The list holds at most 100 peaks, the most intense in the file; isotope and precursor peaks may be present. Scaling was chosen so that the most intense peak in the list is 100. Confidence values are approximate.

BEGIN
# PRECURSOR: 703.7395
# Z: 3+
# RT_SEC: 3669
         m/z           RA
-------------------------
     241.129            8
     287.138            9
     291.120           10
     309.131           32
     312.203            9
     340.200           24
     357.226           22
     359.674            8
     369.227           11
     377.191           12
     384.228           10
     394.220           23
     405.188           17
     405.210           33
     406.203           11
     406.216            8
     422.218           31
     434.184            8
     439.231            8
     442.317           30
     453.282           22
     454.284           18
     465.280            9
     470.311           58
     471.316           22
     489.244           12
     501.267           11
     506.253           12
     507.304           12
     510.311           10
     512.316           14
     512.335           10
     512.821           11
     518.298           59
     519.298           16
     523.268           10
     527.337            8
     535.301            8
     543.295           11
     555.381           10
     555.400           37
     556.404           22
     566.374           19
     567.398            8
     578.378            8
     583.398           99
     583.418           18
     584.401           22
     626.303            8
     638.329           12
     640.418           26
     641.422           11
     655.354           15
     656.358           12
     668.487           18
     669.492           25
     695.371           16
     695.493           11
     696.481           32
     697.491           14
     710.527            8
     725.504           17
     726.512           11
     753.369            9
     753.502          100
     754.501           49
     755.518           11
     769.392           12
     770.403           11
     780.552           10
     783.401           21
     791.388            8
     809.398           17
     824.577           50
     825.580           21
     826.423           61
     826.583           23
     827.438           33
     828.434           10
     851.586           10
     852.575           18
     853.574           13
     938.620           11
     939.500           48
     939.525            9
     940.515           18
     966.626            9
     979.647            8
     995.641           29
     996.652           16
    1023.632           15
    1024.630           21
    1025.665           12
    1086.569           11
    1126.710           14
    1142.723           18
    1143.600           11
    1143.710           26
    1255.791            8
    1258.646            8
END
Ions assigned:
ion	m/z
b2-NH3	241.13
y2-NH3	287.14
internal GNH	309.13
b3-NH3	340.20
b3	357.23
internal LGVN	384.23
y3	405.21
y3 M+1	406.22
internal IGNH	422.22
a4	442.32
b4-NH3	453.28
b4	470.31
b4 M+1	471.32
y4-NH3	501.27
b10++	512.32
b10++ M+1	512.82
y4	518.30
y4 M+1	519.30
a5	555.40
a5 M+1	556.40
b5-NH3	566.37
b5	583.40
b5 M+1	584.40
y5-NH3	638.33
y5	655.35
y5 M+1	656.36
a6	668.49
b6	696.48
b6 M+1	697.49
a7	725.50
a7 M+1	726.51
b7	753.50
b7 M+1	754.50
y6	769.39
y7-NH3	809.40
a8	824.58
a8 M+1	825.58
y7	826.42
b8	852.58
b8 M+1	853.57
a9	938.62
y8	939.50
b9	966.63
a10	995.64
a10 M+1	996.65
b10	1023.63
y9	1086.57
y10	1143.60
Peptide call: TRVLILGVNGFIGNHLTER
Reliability: near certain
Elemental formula: C94H157N29O26; Theoretical neutral mass: 2108.1855 Da; Error: +5.3 ppm; Share of listed intensity explained: 65%; Observed mass: 2108.197 Da; Residues whose order the peaks leave open: T1-V3, T17-R19

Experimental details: Digestion: trypsin.